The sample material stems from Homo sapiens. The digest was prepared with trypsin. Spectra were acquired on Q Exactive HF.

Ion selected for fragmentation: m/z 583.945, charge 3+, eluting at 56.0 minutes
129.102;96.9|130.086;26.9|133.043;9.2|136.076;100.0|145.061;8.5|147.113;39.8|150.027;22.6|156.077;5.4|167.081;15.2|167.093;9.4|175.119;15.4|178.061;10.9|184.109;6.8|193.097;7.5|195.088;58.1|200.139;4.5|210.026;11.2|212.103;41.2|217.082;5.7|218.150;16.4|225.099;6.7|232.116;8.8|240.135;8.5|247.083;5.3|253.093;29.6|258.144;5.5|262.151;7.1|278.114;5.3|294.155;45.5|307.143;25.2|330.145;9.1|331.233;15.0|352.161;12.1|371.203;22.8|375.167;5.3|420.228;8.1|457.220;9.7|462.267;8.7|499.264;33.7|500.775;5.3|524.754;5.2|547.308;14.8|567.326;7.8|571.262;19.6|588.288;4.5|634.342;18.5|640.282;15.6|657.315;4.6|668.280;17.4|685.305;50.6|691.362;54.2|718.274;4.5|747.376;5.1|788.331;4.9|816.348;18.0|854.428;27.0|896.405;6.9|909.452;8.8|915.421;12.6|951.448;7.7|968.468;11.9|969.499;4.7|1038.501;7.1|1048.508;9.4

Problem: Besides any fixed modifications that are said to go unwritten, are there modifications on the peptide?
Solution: No, nothing to report.

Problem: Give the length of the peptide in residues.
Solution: 16 amino acid residues.

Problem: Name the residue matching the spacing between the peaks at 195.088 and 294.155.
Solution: A gap of 99.067 fits valine (V), residue mass 99.068.

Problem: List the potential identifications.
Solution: GHVYNNPNYGSSELAK
Confidence in the match: very strong, 99%

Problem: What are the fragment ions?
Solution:
m/z 136.076: imm(Y)
m/z 129.102: y1-H2O+
m/z 195.088: b2+
m/z 691.362: y7+
m/z 685.305: b6+
m/z 294.155: b3+
m/z 212.103: int. NP
m/z 147.113: y1+
m/z 854.428: y8+
m/z 130.086: y1-NH3+
m/z 571.262: b5+
m/z 634.342: y6+
m/z 668.280: b6-NH3+
m/z 218.150: y2+
m/z 331.233: y3+
m/z 547.308: y5+
m/z 968.468: y9+
m/z 457.220: b4+
m/z 167.093: a2+
m/z 145.061: int. GS
m/z 951.448: y9-NH3+
m/z 896.405: b8+
m/z 184.109: int. NP-CO
m/z 217.082: int. SE
m/z 375.167: int. PNY
m/z 278.114: int. YN
m/z 524.754: y10-NH3++
m/z 657.315: a6+
m/z 200.139: y2-H2O+